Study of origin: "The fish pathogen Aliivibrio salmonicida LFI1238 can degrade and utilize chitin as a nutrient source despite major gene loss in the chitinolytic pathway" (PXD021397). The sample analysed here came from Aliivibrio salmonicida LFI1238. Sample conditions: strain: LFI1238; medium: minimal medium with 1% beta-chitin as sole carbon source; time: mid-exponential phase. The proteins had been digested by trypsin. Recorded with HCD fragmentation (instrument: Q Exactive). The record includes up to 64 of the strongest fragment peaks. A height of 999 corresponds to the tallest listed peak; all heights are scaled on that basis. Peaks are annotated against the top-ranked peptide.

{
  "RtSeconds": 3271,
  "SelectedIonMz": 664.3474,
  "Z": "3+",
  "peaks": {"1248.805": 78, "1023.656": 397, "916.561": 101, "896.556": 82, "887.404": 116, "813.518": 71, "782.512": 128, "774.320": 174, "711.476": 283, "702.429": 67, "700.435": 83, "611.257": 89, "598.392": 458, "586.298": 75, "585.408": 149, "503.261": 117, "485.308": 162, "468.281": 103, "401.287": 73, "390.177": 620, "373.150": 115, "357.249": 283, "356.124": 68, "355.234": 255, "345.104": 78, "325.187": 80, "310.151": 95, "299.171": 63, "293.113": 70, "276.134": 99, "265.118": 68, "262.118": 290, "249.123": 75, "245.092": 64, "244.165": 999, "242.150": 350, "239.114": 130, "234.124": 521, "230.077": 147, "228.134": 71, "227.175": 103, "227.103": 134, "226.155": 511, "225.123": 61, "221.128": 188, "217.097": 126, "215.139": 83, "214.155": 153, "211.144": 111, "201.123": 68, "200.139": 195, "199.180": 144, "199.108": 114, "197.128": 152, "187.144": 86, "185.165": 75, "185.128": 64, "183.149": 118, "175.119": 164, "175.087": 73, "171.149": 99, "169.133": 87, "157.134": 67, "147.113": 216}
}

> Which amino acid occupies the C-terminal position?
Lysine, K.

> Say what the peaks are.
y_1 +K 147.113
y_2 +P 244.165
y_3 +L 357.249
y_4 +Q 485.308
y_5 +L 598.392
y_6 +L 711.476
y_7 +A 782.512
y_8 +N 896.556
b_2 +NF 262.118
b_3 +Q 390.177
b_4 +I 503.261
y_2-18 226.155
y_4-17 468.281
b_2-17 245.092
b_3-17 373.150
b_5-18 586.298
a_2 234.124
internal AL-28 157.134
internal LP-28 183.149
internal AL 185.128
internal IT-28 187.144
internal IT-18 197.128
internal LL-28 199.180
internal LP 211.144
internal QI-28 214.155
internal IT 215.139
internal TF-28 221.128
internal LL 227.175
internal ND 230.077
internal QI 242.150
internal TF 249.123
internal FQ 276.134
internal NAL 299.171
internal NDD 345.104
internal LLQ 355.234

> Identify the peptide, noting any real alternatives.
* NFQITFNDDNALLQLPK (secure)
Further peaks fit a co-eluting peptide: THAWDYIYEPEPKPLLDALLIR (4+), giving y_1 175.119, b_2 239.114, b_3 310.151, y_3 401.287, y_5 585.408, b_5 611.257, y_6 700.435, b_6 774.320, y_7 813.518, b_7 887.404, y_9 1023.656, y_11 1248.805